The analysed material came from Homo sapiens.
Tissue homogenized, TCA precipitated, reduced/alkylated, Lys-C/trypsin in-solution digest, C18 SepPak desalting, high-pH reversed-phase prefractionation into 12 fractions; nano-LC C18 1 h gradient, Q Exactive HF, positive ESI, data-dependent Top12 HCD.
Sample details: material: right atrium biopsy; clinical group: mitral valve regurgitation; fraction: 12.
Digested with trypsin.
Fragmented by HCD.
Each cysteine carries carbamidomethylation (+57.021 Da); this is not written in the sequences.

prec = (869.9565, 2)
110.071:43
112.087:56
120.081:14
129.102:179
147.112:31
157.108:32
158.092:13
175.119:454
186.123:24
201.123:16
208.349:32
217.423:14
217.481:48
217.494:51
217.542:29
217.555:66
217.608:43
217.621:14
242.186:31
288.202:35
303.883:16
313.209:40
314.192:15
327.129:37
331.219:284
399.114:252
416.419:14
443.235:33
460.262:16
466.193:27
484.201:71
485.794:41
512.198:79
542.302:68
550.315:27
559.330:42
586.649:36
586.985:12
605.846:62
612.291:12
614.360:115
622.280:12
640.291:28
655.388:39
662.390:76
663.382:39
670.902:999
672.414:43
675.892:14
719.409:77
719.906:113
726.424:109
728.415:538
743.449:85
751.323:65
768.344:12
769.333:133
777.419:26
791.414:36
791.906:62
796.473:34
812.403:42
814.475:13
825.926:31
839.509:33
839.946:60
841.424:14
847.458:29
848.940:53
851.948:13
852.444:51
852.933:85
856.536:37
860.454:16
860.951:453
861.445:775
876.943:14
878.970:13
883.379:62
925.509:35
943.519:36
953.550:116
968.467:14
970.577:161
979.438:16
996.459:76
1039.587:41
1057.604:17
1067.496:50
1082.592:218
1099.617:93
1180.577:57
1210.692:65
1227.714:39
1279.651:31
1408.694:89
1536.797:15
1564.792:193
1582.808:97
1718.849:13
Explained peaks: no ion series assigned
ID: unknown
Precursor neutral mass: 1737.898 Da